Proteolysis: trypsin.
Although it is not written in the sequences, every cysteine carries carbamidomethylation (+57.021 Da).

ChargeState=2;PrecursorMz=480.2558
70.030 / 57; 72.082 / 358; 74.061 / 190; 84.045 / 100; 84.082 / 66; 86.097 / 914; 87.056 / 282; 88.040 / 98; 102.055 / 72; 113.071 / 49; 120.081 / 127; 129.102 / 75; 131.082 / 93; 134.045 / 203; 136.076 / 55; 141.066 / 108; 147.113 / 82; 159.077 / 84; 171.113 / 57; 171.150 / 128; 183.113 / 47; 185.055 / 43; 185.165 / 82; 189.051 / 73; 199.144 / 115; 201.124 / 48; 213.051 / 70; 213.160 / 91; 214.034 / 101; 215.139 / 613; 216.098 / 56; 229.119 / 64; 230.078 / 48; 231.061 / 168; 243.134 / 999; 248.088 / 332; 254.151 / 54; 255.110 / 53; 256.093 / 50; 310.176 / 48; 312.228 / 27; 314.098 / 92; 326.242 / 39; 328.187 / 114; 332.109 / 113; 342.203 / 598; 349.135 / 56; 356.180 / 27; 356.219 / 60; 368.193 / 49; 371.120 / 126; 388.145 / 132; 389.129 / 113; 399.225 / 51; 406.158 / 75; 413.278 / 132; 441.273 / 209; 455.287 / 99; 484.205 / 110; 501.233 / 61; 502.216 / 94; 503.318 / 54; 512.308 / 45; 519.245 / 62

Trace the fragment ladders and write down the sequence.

The precursor appears at m/z 480.2558 with charge 2+; its neutral mass is 958.497 Da.

y ladder (C-terminus first), start = water + proton (19.018):
y1 134.045: +115.027 = D
y2 248.088: +114.043 = N
y3 349.135: +101.047 = T
y4 406.158: +57.023 = G
y5 519.245: +113.087 = L/I
Step from the final y ion to the whole peptide (MH+): 440.26 = a gap of unknown composition

b ions, from the N-terminus, starting at a proton (1.007):
b2 243.134: +242.127 = possibly E + L/I, or K + N (order not shown)
b3 342.203: +99.069 = V
b4 441.273: +99.070 = V

Result: [gap 242.127]VVLGTND, incomplete where a mass is shown. Leu and Ile weigh the same, so both are written L.

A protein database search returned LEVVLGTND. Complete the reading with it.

242.127 Da is LE, whose residues add up to 242.127.
Calculated mass 958.497 Da; observed 958.497 Da.

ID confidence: almost certain
Matched peaks:
* 72.082 = immonium V
* 74.061 = immonium T
* 84.045 = immonium E-H2O
* 86.097 = immonium L/I
* 87.056 = immonium N
* 88.040 = immonium D
* 102.055 = immonium E
* 131.082 = int GT-CO
* 134.045 = y_1
* 141.066 = int GT-H2O
* 159.077 = int GT
* 171.113 = int LG
* 171.150 = int VV-CO
* 185.165 = int VL-CO
* 199.144 = int VV
* 201.124 = int EV-CO
* 213.160 = int VL
* 215.139 = a_2
* 216.098 = int TN
* 229.119 = int EV
* 230.078 = y_2-H2O
* 231.061 = y_2-NH3
* 243.134 = b_2
* 248.088 = y_2
* 310.176 = int EVV-H2O
* 312.228 = int VVL
* 328.187 = int EVV
* 332.109 = y_3-NH3
* 342.203 = b_3
* 349.135 = y_3
* 388.145 = y_4-H2O
* 389.129 = y_4-NH3
* 406.158 = y_4
* 413.278 = a_4
* 441.273 = b_4
* 501.233 = y_5-H2O
* 502.216 = y_5-NH3
* 519.245 = y_5